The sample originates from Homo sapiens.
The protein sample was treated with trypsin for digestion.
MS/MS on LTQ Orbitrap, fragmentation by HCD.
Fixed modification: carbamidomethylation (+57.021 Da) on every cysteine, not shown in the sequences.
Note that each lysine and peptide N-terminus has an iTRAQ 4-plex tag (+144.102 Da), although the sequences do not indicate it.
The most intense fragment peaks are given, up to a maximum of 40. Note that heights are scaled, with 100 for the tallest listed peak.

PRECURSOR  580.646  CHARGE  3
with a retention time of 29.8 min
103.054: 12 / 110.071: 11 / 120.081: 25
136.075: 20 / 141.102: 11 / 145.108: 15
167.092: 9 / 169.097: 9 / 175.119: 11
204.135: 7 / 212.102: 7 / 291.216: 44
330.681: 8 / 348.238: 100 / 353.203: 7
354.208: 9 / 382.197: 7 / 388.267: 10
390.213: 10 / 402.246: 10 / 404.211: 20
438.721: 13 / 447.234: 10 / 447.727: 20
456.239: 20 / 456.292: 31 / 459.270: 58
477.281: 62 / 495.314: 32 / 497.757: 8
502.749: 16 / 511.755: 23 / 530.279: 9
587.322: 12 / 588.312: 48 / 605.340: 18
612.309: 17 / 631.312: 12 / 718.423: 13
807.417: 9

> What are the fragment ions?
* 291.216 = y1 +K
* 348.238 = y2 +G
* 477.281 = y3 +E
* 605.340 = y4 +Q
* 718.423 = y5 +L
* 807.417 = b5
* 404.211 = b5^2+
* 447.727 = b6^2+ +S
* 511.755 = b7^2+ +Q
* 459.270 = y3-H2O
* 588.312 = y4-NH3
* 330.681 = b4-H2O^2+
* 438.721 = b6-H2O^2+
* 502.749 = b7-H2O^2+
* 120.081 = imm(F)

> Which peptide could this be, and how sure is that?
REFTESQLQEGK
Confidence: almost certain, 99%

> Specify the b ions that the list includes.
b5, b6 and b7.

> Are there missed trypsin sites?
1 missed: after R1.